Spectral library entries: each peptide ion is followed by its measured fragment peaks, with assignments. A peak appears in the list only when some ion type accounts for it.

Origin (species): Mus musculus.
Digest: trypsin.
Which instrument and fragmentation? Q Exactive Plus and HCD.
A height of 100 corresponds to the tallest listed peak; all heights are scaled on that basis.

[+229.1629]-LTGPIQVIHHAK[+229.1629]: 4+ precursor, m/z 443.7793
(501.323 100%) (b3)
(447.312 35%) (y2)
(110.072 34%) (imm H)
(230.170 28%) (whole tag)
(584.371 27%) (y3)
(292.689 24%) (y3++)
(376.276 21%) (y1)
(361.218 18%) (y4++)
(522.813 13%) (y7-NH3++)
(343.254 12%) (b1)
(467.295 7%) (y6++)
(275.125 6%) (internal HH)
(251.150 6%) (internal IH)
(711.462 6%) (b5)
(200.139 5%) (internal QV-CO)
(483.312 5%) (b3-H2O)
(721.430 5%) (y4)
(683.464 5%) (a5)
(350.219 5%) (internal VIH)
(473.327 5%) (a3)
(417.761 4%) (y5++)
(315.259 4%) (a1)
(101.071 4%) (imm Q)
(242.149 4%) (internal IQ)
(531.327 3%) (y7++)
(426.290 3%) (b2-H2O)
(223.154 3%) (internal IH-CO)
(228.133 3%) (internal QV)
(247.129 3%) (internal HH-CO)
(341.218 2%) (internal IQV)
(209.103 2%) (internal HA)
Certainty: 0.99

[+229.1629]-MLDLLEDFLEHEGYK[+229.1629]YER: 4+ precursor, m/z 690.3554
(589.319 100%) (b3)
(702.402 73%) (b4)
(120.080 62%) (imm F)
(136.075 43%) (imm Y)
(110.071 34%) (imm H)
(655.835 33%) (y8++)
(230.169 30%) (whole tag)
(720.354 30%) (y9++)
(522.785 23%) (y6++)
(175.118 23%) (y1)
(1059.552 23%) (b7)
(815.486 22%) (b5)
(587.306 17%) (y7++)
(776.896 17%) (y10++)
(908.445 13%) (y12++ 13C)
(102.055 13%) (imm E)
(850.428 12%) (y11++)
(267.107 11%) (internal EH)
(361.208 11%) (b1)
(972.464 11%) (y13++)
(907.944 10%) (y12++)
(437.558 8%) (y8+++)
(243.133 8%) (internal LE)
(1044.562 8%) (y6)
(245.076 8%) (internal ED)
(249.097 7%) (internal EH-H2O)
(235.107 7%) (internal DF-CO)
(263.101 7%) (internal DF)
(474.292 7%) (b2)
(711.851 6%) (y9-H2O++ 13C)
(711.348 6%) (y9-H2O++)
(567.287 6%) (y11+++)
(963.959 6%) (y13-NH3++)
(227.065 5%) (internal ED-H2O)
(358.159 5%) (internal LED)
(674.407 5%) (a4)
(944.527 4%) (b6)
(1173.602 4%) (y7)
(239.112 4%) (internal EH-CO)
(215.138 4%) (internal LE-CO)
(1206.612 4%) (b8)
(112.087 4%) (imm R-NH3)
(333.214 3%) (a1)
(963.455 3%) (y13-H2O++)
Certainty: 0.99

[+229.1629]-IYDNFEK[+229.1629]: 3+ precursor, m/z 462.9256
(120.081 100%) (imm F)
(376.274 78%) (y1)
(230.169 49%) (whole tag)
(343.253 40%) (b1)
(621.342 39%) (b3)
(505.317 35%) (y2)
(735.385 25%) (b4)
(136.075 23%) (imm Y)
(487.306 19%) (y2-H2O)
(315.258 17%) (a1)
(102.055 9%) (imm E)
(707.388 6%) (a4)
(652.385 4%) (y3)
(244.157 4%) (y2-H2O++)
(478.321 3%) (a2)
(718.357 3%) (b4-NH3)
(359.249 3%) (y1-NH3)
(279.097 2%) (internal YD)
(256.148 2%) (y4+++)
(717.375 1%) (b4-H2O)
Certainty: 0.95